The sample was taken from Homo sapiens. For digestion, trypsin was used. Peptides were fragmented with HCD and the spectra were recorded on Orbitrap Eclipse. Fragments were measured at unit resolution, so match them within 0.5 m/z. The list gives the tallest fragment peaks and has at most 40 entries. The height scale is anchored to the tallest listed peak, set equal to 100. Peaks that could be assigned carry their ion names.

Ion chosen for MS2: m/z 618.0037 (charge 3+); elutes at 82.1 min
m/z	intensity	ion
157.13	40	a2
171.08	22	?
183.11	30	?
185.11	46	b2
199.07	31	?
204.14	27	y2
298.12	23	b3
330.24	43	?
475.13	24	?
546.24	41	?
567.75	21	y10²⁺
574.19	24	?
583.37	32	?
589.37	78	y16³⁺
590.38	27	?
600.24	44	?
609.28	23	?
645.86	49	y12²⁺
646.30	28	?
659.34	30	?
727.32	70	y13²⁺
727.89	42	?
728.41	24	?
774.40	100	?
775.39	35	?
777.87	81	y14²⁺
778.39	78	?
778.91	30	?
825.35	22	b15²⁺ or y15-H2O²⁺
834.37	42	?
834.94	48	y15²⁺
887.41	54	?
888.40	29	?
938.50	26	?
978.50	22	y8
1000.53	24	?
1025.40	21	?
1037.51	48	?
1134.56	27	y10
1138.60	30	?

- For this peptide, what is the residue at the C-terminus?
  K, that is, lysine.

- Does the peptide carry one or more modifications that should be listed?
  Nope.

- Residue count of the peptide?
  Residue count: 17.

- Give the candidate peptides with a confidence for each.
  SPLTYGVGVLNRYVEGK [very high, 99%]